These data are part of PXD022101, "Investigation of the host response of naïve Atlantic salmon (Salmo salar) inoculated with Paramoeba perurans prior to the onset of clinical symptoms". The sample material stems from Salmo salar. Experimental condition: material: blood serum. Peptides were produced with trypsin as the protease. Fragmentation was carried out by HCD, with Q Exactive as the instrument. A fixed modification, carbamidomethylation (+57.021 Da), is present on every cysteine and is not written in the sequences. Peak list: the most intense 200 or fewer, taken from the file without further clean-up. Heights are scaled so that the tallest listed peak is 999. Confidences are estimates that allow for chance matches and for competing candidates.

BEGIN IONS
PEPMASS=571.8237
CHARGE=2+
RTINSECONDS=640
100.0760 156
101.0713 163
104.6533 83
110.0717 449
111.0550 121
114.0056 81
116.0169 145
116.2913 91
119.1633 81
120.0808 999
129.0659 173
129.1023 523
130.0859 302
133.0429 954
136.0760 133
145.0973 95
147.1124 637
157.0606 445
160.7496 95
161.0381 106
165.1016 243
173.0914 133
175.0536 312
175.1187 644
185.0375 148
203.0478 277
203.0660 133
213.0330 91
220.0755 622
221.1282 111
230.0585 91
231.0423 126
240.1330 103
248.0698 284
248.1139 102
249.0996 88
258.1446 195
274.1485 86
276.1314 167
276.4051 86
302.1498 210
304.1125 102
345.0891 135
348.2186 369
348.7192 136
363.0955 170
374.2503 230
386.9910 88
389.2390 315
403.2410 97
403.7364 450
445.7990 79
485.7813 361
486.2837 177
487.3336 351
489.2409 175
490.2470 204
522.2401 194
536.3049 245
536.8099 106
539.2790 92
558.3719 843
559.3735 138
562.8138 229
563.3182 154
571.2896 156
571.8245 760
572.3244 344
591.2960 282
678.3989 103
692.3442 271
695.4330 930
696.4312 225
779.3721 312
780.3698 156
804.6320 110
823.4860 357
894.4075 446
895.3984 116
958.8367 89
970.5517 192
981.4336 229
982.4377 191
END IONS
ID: ATFQHAIAKR
Match probability: 99%
Chemical formula: C51H83N17O13 | Calculated mass: 1141.6356 Da | Share of listed intensity explained: 45% | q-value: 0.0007 | From protein: Albumin 2 (alb2, Q03156) | Position in protein: 201-210 | Observed mass: 1141.633 Da | Order not shown by the fragments: A8-K9
Marked peaks: 175.1187: y1, 374.2503: y3, 487.3336: y4, 558.3719: y5, 695.4330: y6, 348.2186: y6²⁺, 823.4860: y7, 970.5517: y8, 485.7813: y8²⁺, 536.3049: y9²⁺, 173.0914: b2, 678.3989: y6-NH3, 403.7364: y7-NH3²⁺, 302.1498: b3-H2O, 145.0973: a2, 562.8138: precursor-H2O²⁺, 571.8245: precursor²⁺, 101.0713: imm. Q, 110.0717: imm. H, 120.0808: imm. F, 348.7192: y6²⁺ isotope, 486.2837: y8²⁺ isotope, 536.8099: y9²⁺ isotope, 559.3735: y5 isotope, 563.3182: precursor-H2O²⁺ isotope, 572.3244: precursor²⁺ isotope, 696.4312: y6 isotope
Likely interfering peptide: CSDSTSDLEK, charge 2, m/z 571.24; its peaks: 147.1124: y1, 248.0698: b2, 363.0955: b3, 389.2390: y3, 591.2960: y5, 692.3442: y6, 779.3721: y7, 894.4075: y8, 981.4336: y9